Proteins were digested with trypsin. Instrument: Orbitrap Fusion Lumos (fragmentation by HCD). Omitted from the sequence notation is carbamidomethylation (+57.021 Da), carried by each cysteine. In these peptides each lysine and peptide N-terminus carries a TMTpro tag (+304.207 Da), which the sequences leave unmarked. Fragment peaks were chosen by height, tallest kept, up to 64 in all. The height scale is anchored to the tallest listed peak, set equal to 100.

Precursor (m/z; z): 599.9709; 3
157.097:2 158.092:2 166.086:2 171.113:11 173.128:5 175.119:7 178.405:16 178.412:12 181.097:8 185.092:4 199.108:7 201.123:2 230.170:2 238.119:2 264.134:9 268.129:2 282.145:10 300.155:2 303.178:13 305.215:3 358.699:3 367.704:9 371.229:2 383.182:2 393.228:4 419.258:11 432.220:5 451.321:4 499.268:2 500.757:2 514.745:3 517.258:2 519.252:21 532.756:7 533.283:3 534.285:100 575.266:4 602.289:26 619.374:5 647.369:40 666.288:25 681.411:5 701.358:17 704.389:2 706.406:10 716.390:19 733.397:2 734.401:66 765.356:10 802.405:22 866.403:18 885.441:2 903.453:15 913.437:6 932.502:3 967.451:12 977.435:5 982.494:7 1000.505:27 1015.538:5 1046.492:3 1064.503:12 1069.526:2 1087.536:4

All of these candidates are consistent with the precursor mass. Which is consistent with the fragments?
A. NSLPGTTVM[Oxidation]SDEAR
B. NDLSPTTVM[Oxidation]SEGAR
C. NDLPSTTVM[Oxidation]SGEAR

B (NDLSPTTVM[Oxidation]SEGAR).

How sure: 0.99
Assignments: int SP-CO 157.097, y1-NH3 158.092, int PT-CO 171.113, int LS-CO 173.128, y1 175.119, int PT-H2O 181.097, int SP 185.092, int PT 199.108, int LS 201.123, int PTT-H2O 282.145, int PTT 300.155, y3 303.178, tag ion 305.215, y7++ 383.182, b1 419.258, y4 432.220, y10-CH4SO++ 500.757, b2-NH3 517.258, y5 519.252, y10++ 532.756, b2 534.285, y6-CH4SO 602.289, a3 619.374, b3 647.369, y6 666.288, y7-CH4SO 701.358, a4 706.406, b4-H2O 716.390, b4 734.401, y7 765.356, y8-CH4SO 802.405, y8 866.403, y9-CH4SO 903.453, b6 932.502, y9 967.451, y10-CH4SO 1000.505, b7-H2O 1015.538, y10-H2O 1046.492, y10 1064.503, y11-CH4SO 1087.536